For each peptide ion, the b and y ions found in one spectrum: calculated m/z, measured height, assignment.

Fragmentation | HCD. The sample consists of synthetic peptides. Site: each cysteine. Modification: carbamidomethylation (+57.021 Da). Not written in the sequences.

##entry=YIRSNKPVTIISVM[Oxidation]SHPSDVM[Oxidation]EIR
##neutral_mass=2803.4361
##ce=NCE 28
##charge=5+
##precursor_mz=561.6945
m/z	INTENSITY	label
175.119	11	y1
277.155	5	b2
282.644	15	y4++
288.203	27	y2
332.178	17	y5++
417.246	67	y3
430.243	5	b7++
433.256	4	b3
458.270	3	b12+++
478.223	4	y12+++
479.777	16	b8++
507.234	3	y13+++
530.301	32	b9++
540.304	5	b14+++
550.264	7	y9++
564.281	40	y4
569.315	4	b15+++
586.843	66	b10++
593.780	7	y10++
615.001	5	b16+++
643.385	16	b11++
667.297	32	y11++
676.363	5	b18+++
686.901	6	b12++
714.705	100	b19+++
716.832	13	y12++
736.435	5	b13++
747.728	41	b20+++
760.348	55	y13++
762.426	12	b6
778.376	8	y6
816.890	7	y14++
962.461	12	y8

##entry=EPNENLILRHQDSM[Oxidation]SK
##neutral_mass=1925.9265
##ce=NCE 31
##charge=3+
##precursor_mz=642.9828
m/z	INTENSITY	label
147.113	15	y1
234.145	18	y2
424.682	4	y7++
468.212	34	y4
502.733	43	y8++
559.275	80	y9++
583.239	18	y5
615.817	100	y10++
672.359	78	y11++
672.855	36	b11++
711.298	15	y6
729.380	100	y12++
793.901	28	y13++
810.399	5	b7
847.402	5	b14++
850.923	59	y14++
890.918	5	b15++

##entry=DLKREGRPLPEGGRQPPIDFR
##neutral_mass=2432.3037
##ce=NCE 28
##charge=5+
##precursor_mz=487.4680
m/z	INTENSITY	label
175.119	12	y1
229.118	3	b2
322.187	24	y2
355.877	3	b9+++
388.228	2	b10+++
431.242	5	b11+++
436.735	1	y7++
437.214	36	y3
456.905	3	y12+++
469.256	4	b13+++
521.290	7	b14+++
533.312	10	b9++
543.296	4	y9++
550.298	10	y4
563.976	100	b15+++
571.807	12	y10++
596.327	6	b16+++
628.678	3	b17+++
636.328	6	y11++
666.373	6	b18+++

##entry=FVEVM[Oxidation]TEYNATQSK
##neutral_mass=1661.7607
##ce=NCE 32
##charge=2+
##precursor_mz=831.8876
m/z	INTENSITY	label
147.113	7	y1
234.145	22	y2
247.144	100	b2
362.203	15	y3
376.187	78	b3
463.251	37	y4
475.255	12	b4
534.288	25	y5
594.764	4	y10++
622.291	4	b5
644.298	3	y11++
648.331	34	y6
723.338	1	b6
811.394	51	y7
852.381	1	b7
940.437	27	y8
1041.485	63	y9
1129.487	1	b9
1188.520	36	y10
1200.524	1	b10
1287.589	18	y11
1416.631	15	y12

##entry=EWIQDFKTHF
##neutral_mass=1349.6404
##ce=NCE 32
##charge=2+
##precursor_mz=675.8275
m/z	INTENSITY	label
166.086	100	y1
303.145	69	y2
316.129	80	b2
404.193	44	y3
518.267	17	y8++
532.288	29	y4
593.288	28	b9++
611.306	15	y9++
679.356	41	y5
794.383	66	y6
922.442	78	y7
1035.526	69	y8

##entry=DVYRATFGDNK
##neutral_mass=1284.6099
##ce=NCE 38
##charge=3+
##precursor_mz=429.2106
m/z	INTENSITY	label
147.113	71	y1
215.103	19	b2
261.156	100	y2
376.183	11	y3
433.204	43	y4
534.267	24	b4
536.265	12	y9++
580.273	19	y5
605.304	11	b5
681.320	4	y6
706.352	6	b6
752.357	5	y7
910.442	6	b8

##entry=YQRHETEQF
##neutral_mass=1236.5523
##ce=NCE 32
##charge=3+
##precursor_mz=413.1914
m/z	INTENSITY	label
166.086	68	y1
292.129	9	b2
293.148	17	b4++
357.670	50	b5++
408.193	100	b6++
448.230	20	b3
472.715	47	b7++
536.744	8	b8++
585.289	42	b4
714.332	26	b5
944.422	14	b7

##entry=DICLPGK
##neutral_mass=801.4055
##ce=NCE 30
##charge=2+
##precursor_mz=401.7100
m/z	INTENSITY	label
147.113	6	y1
204.134	9	y2
229.118	6	b2
287.655	2	y5++
301.187	100	y3
344.197	2	y6++
389.149	4	b3
414.271	11	y4
574.302	37	y5
687.386	1	y6

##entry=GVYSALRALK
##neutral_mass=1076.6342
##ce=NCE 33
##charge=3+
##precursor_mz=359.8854
m/z	INTENSITY	label
147.113	32	y1
157.097	15	b2
260.197	9	y2
300.713	2	y5++
331.234	5	y3
336.232	10	y6++
379.748	23	y7++
461.279	13	y8++
487.335	12	y4
591.314	8	b6
600.419	22	y5
671.456	62	y6
758.488	100	y7

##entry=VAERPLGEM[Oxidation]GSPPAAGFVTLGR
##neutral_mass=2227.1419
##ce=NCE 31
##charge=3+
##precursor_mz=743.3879
m/z	INTENSITY	label
171.113	3	b2
175.119	2	y1
232.140	1	y2
300.155	1	b3
345.224	1	y3
426.732	2	b8++
446.272	5	y4
456.257	5	b4
494.782	14	y10++
500.250	5	b9++
528.761	4	b10++
543.309	100	y11++
545.341	5	y5
553.309	1	b5
572.277	5	b11++
620.803	2	b12++
666.393	5	b6
669.330	1	b13++
692.409	3	y6
704.848	1	b14++
723.415	2	b7
740.367	1	b15++
749.430	13	y7
753.375	1	y15++
768.877	1	b16++
820.468	10	y8
852.457	8	b8
886.954	1	y18++
891.505	8	y9
942.470	1	b19++
988.557	30	y10
999.493	2	b9
1029.526	1	y20++
1056.514	3	b10
1065.044	1	y21++
1085.610	30	y11
1143.546	26	b11
1172.642	1	y12
1229.664	1	y13

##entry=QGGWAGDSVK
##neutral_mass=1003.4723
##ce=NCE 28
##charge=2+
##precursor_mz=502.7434
m/z	INTENSITY	label
147.113	16	y1
186.087	7	b2
243.109	5	b3
246.181	4	y2
333.213	15	y3
381.693	6	y7++
410.203	2	y8++
429.188	1	b4
448.240	6	y4
500.225	1	b5
505.262	85	y5
576.299	100	y6
672.274	1	b7
759.306	1	b8
762.378	8	y7
819.400	18	y8
876.421	14	y9

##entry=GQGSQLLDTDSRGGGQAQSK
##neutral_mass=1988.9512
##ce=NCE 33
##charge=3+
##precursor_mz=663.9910
m/z	INTENSITY	label
147.113	22	y1
186.087	11	b2
234.145	27	y2
243.109	4	b3
330.141	10	b4
488.252	63	y10++
545.765	7	y11++
596.289	38	y12++
653.803	70	y13++
658.315	100	b13++
710.345	91	y14++
732.363	8	y8
766.887	57	y15++
830.916	9	y16++
874.432	9	y17++
902.943	18	y18++
922.430	6	b19++
975.497	5	y10
1306.598	6	y13

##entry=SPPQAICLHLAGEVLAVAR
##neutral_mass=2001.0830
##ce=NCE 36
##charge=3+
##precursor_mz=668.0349
m/z	INTENSITY	label
175.119	55	y1
185.092	49	b2
379.232	14	y7++
529.346	18	y5
568.333	20	y11++
628.414	24	y6
814.478	54	y8
885.515	100	y9
909.506	34	y17++
998.599	62	y10
1135.658	58	y11
1248.742	17	y12
1408.773	22	y13

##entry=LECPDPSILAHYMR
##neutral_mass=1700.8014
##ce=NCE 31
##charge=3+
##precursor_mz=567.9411
m/z	INTENSITY	label
175.119	16	y1
235.115	2	y3++
243.134	31	b2
303.644	4	y4++
306.159	3	y2
339.163	3	y5++
395.705	5	y6++
403.165	15	b3
452.247	4	y7++
469.223	12	y3
495.763	6	y8++
500.217	2	b4
544.289	100	y9++
601.803	22	y10++
606.282	22	y4
650.329	40	y11++
677.319	34	y5
730.345	28	y12++
790.403	35	y6
799.329	3	b7
903.487	10	y7
990.519	13	y8
1087.572	42	y9
1202.599	6	y10
1299.651	3	y11